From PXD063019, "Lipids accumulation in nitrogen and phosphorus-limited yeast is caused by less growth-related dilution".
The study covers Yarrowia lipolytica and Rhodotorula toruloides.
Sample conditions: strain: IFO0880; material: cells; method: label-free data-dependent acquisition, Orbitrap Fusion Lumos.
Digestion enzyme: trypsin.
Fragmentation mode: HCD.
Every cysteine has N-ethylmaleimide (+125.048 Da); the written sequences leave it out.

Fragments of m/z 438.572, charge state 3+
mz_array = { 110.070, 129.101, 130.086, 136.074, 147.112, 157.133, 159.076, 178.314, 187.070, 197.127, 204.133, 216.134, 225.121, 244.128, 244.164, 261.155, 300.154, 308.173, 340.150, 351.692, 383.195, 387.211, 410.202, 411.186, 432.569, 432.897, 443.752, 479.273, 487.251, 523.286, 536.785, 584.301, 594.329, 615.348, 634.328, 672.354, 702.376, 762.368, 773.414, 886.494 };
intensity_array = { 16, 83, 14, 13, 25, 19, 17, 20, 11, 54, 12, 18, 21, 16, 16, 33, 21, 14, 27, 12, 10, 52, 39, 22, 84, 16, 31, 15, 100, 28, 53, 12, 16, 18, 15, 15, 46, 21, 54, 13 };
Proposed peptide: QLDALASKPENK [confident, 99%]
Molecular formula: C56H96N16O20
Monoisotopic mass: 1312.6987 Da
Matched intensity: 81%
Cleavages seen: 9 of 11
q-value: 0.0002
Neutral mass: 1312.694 Da
Specificity: one end was not made by the enzyme
Order not shown by the fragments: Q1-L2, P9-E10
Ion assignments: 129.101 [y1-H2O], 130.086 [y1-NH3], 147.112 [y1], 159.076 [int(AS)], 187.070 [int(DA)], 216.134 [int(SK)], 225.121 [b2-NH3], 244.128 [y4^2], 261.155 [y2], 300.154 [int(LDA)], 308.173 [y5^2], 340.150 [b3-NH3], 351.692 [y6^2], 387.211 [y7^2], 410.202 [b4-H2O], 411.186 [b4-NH3], 432.569 [prec-H2O^3], 432.897 [prec-NH3^3], 443.752 [y8^2], 479.273 [y9^2], 487.251 [y4], 523.286 [b5-H2O], 536.785 [y10^2], 584.301 [b11^2], 594.329 [b6-H2O], 615.348 [y5], 702.376 [y6], 773.414 [y7], 886.494 [y8]